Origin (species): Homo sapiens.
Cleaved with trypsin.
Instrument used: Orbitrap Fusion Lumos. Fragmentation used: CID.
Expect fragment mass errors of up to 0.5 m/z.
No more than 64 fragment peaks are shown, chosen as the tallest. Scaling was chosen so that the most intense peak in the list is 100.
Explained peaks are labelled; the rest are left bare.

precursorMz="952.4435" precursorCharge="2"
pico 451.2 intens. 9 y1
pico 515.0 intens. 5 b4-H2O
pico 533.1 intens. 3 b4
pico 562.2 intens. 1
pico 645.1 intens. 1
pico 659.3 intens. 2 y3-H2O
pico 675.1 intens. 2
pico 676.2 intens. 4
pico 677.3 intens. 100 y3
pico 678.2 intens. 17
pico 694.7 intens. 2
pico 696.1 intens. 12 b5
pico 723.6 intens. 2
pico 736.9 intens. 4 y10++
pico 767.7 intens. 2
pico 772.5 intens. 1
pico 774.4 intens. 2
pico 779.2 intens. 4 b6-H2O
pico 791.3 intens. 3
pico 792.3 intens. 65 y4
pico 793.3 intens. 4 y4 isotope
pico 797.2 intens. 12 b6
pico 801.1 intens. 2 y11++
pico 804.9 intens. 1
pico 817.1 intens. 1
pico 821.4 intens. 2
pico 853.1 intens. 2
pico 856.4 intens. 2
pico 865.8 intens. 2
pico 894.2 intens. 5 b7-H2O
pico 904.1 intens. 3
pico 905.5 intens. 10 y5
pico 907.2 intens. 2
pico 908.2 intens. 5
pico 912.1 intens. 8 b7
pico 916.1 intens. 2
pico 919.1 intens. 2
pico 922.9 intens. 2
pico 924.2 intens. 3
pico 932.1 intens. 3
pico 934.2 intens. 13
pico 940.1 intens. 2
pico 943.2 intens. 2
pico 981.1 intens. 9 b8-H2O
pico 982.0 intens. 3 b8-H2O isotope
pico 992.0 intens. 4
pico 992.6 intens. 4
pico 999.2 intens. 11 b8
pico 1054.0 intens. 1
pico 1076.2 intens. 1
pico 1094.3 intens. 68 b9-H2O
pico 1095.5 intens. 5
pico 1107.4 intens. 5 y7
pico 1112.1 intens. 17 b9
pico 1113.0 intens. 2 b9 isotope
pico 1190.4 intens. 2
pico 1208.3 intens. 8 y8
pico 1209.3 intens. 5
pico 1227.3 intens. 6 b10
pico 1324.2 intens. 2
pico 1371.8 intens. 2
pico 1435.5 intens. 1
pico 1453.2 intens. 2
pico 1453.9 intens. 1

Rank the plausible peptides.
(+42.01)-MEETYTDSLDPEK(+304.21) [secure]